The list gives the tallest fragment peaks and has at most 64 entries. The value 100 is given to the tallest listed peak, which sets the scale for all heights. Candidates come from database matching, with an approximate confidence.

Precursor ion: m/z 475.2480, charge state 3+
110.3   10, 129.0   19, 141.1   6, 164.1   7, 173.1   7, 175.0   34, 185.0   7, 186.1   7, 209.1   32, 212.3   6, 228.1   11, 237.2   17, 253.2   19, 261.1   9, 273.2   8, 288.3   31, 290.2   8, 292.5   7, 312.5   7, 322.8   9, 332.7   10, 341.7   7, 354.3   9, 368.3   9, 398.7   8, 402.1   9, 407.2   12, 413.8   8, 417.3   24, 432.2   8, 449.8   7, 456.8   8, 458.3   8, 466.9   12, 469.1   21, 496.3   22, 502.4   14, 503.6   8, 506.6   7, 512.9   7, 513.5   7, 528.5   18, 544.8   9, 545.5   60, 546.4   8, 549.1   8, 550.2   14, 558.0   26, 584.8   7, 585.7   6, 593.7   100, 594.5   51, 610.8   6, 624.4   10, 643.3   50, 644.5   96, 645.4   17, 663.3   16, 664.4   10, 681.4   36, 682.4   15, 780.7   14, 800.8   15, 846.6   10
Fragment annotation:
| m/z | ion |
|---|---|
| 175.0 | y1 |
| 288.3 | y2 |
| 417.3 | y3 |
| 545.5 | y4 |
| 273.2 | y4 2+ |
| 644.5 | y5 |
| 322.8 | y5 2+ |
| 253.2 | b2 |
| 354.3 | b3 |
| 496.3 | b5 |
| 624.4 | b6 |
| 681.4 | b7 |
| 407.2 | b4-H2O |
| 110.3 | imm H |
| 546.4 | y4 isotope |
| 645.4 | y5 isotope |
| 682.4 | b7 isotope |
Peptide candidates:
#1 DHTAAQGVVQELR (confidence 0.99)
Mods: none; Calculated mass: 1422.7215 Da; Precursor error: +0.4 ppm; Explained intensity: 39%; Bond coverage: 10 of 12; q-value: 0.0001; Measured neutral mass: 1422.722 Da; Stretches of unproven order: D1-H2

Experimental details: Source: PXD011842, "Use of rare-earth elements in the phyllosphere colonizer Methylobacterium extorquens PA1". Sample organism: Methylorubrum extorquens PA1. Sample conditions: strain: PA1; material: bacterial cells. Cleaved with trypsin. Instrument: Orbitrap Fusion (fragmentation by HCD). Low-resolution MS/MS; allow 0.5 m/z on fragment masses.